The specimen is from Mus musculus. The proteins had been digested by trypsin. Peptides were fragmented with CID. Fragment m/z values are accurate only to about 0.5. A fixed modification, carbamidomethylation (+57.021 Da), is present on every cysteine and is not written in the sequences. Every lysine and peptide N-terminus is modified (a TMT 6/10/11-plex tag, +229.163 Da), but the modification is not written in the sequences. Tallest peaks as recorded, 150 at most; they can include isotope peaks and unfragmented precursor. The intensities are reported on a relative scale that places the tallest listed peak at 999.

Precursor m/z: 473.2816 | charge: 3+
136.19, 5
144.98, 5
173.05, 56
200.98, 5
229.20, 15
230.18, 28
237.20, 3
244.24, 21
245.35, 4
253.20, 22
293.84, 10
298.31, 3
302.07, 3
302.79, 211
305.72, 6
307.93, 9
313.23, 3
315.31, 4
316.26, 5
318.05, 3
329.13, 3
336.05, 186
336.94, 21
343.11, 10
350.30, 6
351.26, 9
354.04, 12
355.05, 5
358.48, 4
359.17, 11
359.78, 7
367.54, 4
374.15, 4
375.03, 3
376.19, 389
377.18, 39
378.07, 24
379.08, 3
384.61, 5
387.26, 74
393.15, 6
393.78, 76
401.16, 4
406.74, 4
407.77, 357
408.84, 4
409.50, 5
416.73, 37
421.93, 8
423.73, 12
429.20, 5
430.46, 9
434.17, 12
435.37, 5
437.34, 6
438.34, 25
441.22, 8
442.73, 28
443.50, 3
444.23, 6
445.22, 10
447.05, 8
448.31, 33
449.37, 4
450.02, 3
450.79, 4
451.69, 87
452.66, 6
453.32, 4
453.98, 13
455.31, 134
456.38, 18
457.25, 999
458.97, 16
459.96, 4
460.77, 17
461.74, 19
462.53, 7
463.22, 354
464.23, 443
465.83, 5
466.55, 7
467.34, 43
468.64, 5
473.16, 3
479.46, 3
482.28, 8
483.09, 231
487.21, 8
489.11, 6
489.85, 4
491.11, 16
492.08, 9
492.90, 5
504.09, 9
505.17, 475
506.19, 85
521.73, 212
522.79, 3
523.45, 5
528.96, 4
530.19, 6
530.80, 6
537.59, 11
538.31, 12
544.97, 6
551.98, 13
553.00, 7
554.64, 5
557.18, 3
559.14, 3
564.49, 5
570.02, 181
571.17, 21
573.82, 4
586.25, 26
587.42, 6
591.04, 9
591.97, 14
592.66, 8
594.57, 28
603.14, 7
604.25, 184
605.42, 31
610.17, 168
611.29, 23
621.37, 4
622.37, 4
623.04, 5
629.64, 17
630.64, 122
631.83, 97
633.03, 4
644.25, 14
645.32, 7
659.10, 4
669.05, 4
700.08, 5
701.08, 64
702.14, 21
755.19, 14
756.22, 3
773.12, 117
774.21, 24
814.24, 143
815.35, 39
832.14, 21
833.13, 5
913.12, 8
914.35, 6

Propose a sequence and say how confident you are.
EVQDIVEK
Match confidence: confident, 99%

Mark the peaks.
376.19: y1, 505.17: y2, 253.20: y2 2+, 604.25: y3, 302.79: y3 2+, 416.73: y5 2+, 814.24: b5, 407.77: b5 2+, 457.25: b6 2+, 448.31: b6-H2O 2+, 377.18: y1 M+1, 506.19: y2 M+1, 605.42: y3 M+1

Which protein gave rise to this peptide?
Rab5 GDP/GTP exchange factor (Rabgef1, Q9JM13), residues 448 to 455.

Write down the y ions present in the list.
y1, y2, y3 and y5.

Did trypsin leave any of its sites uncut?
There are none.